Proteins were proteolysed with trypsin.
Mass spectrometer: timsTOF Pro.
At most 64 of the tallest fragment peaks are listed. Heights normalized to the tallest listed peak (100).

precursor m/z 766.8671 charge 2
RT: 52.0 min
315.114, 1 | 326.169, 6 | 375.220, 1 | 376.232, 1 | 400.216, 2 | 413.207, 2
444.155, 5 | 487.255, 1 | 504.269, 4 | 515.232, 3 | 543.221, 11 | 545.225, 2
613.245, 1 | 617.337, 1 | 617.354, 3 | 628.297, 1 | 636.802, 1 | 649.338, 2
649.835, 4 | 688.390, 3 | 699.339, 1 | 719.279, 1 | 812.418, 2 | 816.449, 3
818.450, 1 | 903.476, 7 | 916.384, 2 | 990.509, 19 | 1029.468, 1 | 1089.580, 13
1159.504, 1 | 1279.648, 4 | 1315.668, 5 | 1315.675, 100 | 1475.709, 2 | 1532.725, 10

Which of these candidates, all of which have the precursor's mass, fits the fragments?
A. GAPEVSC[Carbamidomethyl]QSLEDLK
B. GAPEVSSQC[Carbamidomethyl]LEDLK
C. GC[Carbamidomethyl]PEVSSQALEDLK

C, sequence GC[Carbamidomethyl]PEVSSQALEDLK. Number of matched b and y ions: 6 for A, 7 for B and 15 for C.

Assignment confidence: very high, 99%
Fragment matches: 315.114 b3, 326.169 int PEV, 375.220 y3, 400.216 y7-NH3²⁺, 413.207 int PEVS, 444.155 b4, 487.255 y9-NH3²⁺, 504.269 y4, 515.232 a5, 543.221 b5, 617.354 y5, 628.297 int PEVSSQ, 649.338 y12-H2O²⁺, 649.835 y12-NH3²⁺, 688.390 y6, 816.449 y7, 903.476 y8, 916.384 b9, 990.509 y9, 1029.468 b10, 1089.580 y10, 1315.675 y12, 1475.709 y13, 1532.725 precursor